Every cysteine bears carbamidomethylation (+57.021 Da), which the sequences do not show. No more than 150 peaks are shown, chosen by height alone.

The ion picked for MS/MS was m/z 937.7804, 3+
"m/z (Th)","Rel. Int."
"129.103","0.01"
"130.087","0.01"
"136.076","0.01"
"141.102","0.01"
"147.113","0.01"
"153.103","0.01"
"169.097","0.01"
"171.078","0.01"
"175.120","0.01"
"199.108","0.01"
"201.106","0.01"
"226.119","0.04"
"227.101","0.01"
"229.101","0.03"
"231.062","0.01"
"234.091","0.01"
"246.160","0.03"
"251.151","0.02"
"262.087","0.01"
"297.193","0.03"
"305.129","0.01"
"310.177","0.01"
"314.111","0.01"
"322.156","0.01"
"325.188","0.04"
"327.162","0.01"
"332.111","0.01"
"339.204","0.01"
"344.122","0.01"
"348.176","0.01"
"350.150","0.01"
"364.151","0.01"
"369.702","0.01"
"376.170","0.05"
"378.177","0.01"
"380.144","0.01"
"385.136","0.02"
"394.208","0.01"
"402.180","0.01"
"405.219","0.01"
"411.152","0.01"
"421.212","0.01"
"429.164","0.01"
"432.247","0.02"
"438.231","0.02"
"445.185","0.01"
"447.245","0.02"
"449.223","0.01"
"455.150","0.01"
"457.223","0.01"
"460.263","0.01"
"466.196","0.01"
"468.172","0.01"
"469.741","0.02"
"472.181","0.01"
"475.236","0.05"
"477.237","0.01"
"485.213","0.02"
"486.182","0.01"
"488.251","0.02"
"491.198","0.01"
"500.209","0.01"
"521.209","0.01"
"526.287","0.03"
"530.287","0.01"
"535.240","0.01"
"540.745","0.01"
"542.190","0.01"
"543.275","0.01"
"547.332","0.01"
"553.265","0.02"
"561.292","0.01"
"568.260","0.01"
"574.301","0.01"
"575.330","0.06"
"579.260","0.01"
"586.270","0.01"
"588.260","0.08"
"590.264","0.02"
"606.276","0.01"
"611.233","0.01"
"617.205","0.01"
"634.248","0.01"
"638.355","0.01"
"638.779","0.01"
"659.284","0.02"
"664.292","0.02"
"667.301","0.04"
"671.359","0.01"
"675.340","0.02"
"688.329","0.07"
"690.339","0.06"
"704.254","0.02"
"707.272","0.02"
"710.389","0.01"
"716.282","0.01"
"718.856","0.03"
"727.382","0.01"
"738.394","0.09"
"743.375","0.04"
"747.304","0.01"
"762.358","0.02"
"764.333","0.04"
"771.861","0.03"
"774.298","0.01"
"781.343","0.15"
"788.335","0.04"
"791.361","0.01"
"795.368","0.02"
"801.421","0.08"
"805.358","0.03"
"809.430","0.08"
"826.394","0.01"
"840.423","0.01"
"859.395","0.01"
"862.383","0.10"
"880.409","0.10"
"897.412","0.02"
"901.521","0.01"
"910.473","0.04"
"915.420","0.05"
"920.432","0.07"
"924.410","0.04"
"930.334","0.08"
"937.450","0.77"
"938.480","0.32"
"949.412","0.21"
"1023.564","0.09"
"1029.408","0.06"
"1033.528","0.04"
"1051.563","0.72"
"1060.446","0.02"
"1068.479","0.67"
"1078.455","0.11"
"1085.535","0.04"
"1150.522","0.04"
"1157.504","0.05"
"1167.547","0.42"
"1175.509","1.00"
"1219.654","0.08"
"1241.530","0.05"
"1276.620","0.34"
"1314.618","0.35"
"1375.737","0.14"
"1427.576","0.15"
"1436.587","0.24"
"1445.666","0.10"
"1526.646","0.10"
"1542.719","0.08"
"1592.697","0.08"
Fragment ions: 129.103 y1-18; 130.087 y1-17; 136.076 imm Y; 141.102 PA-28 internal; 147.113 y1; 169.097 PA internal; 199.108 TP internal; 226.119 PQ internal; 227.101 PE internal; 234.091 CT-28 internal; 251.151 b2; 262.087 CT internal; 325.188 PQV internal; 339.204 LPQ internal; 364.151 YAE internal; 369.702 b6^2; 405.219 b7^2; 432.247 y4; 469.741 b8^2; 477.237 YAEL internal; 486.182 PESGD internal; 488.251 PQVY internal; 526.287 b9^2; 543.275 y5-18; 547.332 a5; 561.292 y5; 575.330 b5; 579.260 y11-18^2; 586.270 PAGVCT internal; 588.260 y11^2; 638.779 y12^2; 688.329 PQVYAE internal; 690.339 y6; 738.394 b6; 788.335 y7-17; 805.358 y7; 809.430 b7; 862.383 y8; 949.412 y9; 1023.564 a9; 1051.563 b9; 1060.446 y10-18; 1078.455 y10; 1157.504 y11-18; 1175.509 y11; 1219.654 b11; 1375.737 b13; 1436.587 y13; 1592.697 y15
Peptide: HLPQVYAELPAGVCTPESGDEEGEVK
Match confidence: high, 99%
Mods: only the fixed ones; Elemental formula: C121H187N31O44S; Precursor mass error: +4.4 ppm; Explained intensity: 41%; Bonds covered: 18 of 25; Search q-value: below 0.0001; Protein match: DnaK family domain containing protein (BN1205_012935, A0A125YRM9); Taxon: Toxoplasma gondii
Probable second peptide in the scan: DDTPMFVMGVNNDQYK (2+, m/z 937.41): 231.062 b2; 310.177 y2; 332.111 b3; 429.164 b4; 553.265 y4; 707.272 b6; 1068.479 y9; 1167.547 y10; 1314.618 y11; 1445.666 y12; 1542.719 y13

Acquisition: Organisms in this study: Homo sapiens and Toxoplasma gondii RH. The digesting enzyme was trypsin. Spectra were acquired on Q Exactive HF.